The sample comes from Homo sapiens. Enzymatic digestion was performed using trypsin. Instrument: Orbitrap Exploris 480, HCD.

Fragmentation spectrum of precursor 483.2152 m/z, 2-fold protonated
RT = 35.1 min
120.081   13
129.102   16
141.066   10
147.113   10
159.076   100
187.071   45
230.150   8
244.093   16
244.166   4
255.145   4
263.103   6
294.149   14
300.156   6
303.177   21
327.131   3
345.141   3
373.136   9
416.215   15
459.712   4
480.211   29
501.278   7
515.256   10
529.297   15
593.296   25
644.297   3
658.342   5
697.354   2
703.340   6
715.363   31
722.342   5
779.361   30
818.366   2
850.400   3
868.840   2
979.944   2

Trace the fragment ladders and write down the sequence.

From precursor m/z 483.2152 and charge 2+, the neutral mass comes to 964.416 Da.

The y-ion series, read from the C-terminus, with a start of 19.018 (water plus a proton):
y1 147.113: +128.095 = K
y2 294.149: +147.036 = M(+15.99)
y 480.211: +186.062 = perhaps W, or A + D, or E + G (order unknown)
y 593.296: +113.085 = L/I
y 722.342: +129.046 = E
y 779.361: +57.019 = G
y 850.400: +71.039 = A
What remains between the final y ion and the whole peptide (MH+)? 115.02 = a mass that would fit D

Start at 1.007 (a proton) and follow the b series from the N-terminus:
b 187.071: +186.064 = perhaps W, or A + D, or E + G (order unknown)
b 244.093: +57.022 = G
b 373.136: +129.043 = E

Putting the steps together: [115.02 Da]AGEL[186.062 Da]M(ox)K. This is not a full sequence. L = Leu or Ile.

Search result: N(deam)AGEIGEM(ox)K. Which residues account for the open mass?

- N(deam): calculated 115.027, observed 115.02
- GE: calculated 186.064, observed 186.062
The peptide's calculated mass is 964.417 Da.

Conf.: 99%
Interpreted peaks: 147.113: y1, 294.149: y2, 480.211: y4, 593.296: y5, 722.342: y6, 779.361: y7, 850.400: y8, 187.071: b2, 244.093: b3, 373.136: b4, 129.102: y1-H2O, 230.150: y2-CH4SO, 416.215: y4-CH4SO, 529.297: y5-CH4SO, 658.342: y6-CH4SO, 715.363: y7-CH4SO, 159.076: a2, 345.141: a4, 300.156: internal GEI